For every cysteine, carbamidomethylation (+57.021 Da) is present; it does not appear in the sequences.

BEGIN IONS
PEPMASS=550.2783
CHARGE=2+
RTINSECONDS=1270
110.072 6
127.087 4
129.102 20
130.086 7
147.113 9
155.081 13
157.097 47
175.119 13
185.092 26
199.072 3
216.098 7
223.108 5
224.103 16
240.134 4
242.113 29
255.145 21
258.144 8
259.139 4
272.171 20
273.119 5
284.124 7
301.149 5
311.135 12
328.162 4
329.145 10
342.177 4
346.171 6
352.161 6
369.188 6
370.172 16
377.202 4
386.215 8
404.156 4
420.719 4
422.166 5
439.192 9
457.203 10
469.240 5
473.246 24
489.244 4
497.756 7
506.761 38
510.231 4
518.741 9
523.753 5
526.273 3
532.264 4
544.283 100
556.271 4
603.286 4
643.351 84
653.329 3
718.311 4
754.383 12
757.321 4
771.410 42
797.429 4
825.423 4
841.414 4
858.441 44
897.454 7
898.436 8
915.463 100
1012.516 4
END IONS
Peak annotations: 127.09 = internal PG-CO; 155.08 = internal PG; 157.10 = a2; 175.12 = y1; 185.09 = b2; 216.10 = internal SQ; 224.10 = b3-H2O; 240.13 = internal VAS-H2O; 242.11 = b3; 255.15 = y2-NH3; 258.14 = internal VAS; 272.17 = y2; 273.12 = internal GSQ; 301.15 = a4; 311.14 = b4-H2O; 329.15 = b4; 369.19 = y3-NH3; 370.17 = internal PGSQ; 377.20 = y7-H2O 2+; 386.22 = y3; 420.72 = y8-H2O 2+; 439.19 = b5-H2O; 457.20 = b5; 469.24 = internal PGSQV; 473.25 = y4; 497.76 = y10-H2O 2+; 506.76 = y10 2+; 526.27 = y5-H2O; 544.28 = y5; 556.27 = b6; 643.35 = y6; 754.38 = y7-NH3; 771.41 = y7; 841.41 = y8-NH3; 858.44 = y8; 897.45 = y9-H2O; 898.44 = y9-NH3; 915.46 = y9; 1012.52 = y10
Candidate: SPGSQVASNPR (confident)
Elemental formula: C44H74N16O17 | Intensity explained: 85% | Organism: Homo sapiens | Order taken from the database: none

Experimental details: Origin (species): Homo sapiens. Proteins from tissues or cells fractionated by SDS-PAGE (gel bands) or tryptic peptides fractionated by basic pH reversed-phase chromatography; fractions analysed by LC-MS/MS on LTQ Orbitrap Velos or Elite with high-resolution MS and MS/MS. Sample details: clinical group: histologically normal; time: adult; material: CD8+ T cells; extract: SDS-PAGE gel protein fractionation; method: gel fractionation, LTQ Orbitrap Elite; fraction: 08. These are HCD spectra.